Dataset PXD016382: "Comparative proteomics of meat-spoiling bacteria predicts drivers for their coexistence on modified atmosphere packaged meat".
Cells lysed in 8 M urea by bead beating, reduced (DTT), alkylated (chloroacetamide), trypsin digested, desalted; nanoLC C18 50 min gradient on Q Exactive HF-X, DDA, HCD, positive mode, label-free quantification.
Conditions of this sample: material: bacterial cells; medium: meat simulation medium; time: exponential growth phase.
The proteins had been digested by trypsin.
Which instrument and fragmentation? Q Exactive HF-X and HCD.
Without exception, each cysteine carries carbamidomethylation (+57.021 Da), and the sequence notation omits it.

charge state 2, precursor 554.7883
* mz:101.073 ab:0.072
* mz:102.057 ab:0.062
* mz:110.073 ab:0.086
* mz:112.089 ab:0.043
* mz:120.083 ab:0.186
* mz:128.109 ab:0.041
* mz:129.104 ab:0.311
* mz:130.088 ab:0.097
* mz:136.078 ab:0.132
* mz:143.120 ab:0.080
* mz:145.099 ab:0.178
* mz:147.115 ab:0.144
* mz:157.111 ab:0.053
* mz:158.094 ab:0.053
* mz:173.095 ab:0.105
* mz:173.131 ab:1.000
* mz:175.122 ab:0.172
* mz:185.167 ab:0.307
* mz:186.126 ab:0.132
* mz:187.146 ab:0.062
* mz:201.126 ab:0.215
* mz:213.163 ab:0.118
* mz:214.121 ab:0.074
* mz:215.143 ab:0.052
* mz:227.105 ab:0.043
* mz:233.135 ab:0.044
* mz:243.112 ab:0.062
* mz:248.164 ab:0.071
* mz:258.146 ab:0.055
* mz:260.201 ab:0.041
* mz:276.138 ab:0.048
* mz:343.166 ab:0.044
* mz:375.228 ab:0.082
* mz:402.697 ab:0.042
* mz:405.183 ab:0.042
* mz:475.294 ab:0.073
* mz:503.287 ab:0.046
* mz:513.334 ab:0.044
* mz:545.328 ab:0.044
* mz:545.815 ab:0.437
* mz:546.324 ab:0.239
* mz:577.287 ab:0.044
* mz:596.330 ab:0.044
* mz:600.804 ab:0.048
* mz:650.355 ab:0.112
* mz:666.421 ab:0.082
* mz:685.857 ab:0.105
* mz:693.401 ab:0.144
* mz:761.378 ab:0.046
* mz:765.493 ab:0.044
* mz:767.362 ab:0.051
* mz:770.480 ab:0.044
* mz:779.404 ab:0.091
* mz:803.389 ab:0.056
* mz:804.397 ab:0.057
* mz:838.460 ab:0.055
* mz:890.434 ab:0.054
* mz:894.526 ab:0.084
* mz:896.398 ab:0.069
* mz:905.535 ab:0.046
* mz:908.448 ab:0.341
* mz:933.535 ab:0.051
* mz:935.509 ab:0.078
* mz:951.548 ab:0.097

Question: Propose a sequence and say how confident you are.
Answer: SIEEFQVEK
Estimated probability: 0.99

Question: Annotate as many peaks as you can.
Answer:
- 147.115: y1 +K
- 375.228: y3 +VE
- 503.287: y4 +Q
- 650.355: y5 +F
- 779.404: y6 +E
- 908.448: y7 +E
- 201.126: b2 +SI
- 129.104: y1-H2O
- 130.088: y1-NH3
- 258.146: y2-H2O
- 890.434: y7-H2O
- 173.131: a2
- 405.183: internal EFQ
- 101.073: immonium Q
- 102.057: immonium E
- 120.083: immonium F

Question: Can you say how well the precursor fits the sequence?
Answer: Calculation gives m/z 554.7797, hence an error of +15.5 ppm.

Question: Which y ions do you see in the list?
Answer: y1, y3, y4, y5, y6 and y7.

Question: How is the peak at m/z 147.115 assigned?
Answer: The ion at m/z 147.115 is y1, corresponding to the last residue (K), charge 1+.

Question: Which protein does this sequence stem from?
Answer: Thioredoxin family protein (RAK27_15660, A0AAW9JU58, Carnobacterium maltaromaticum), residues 6 to 14.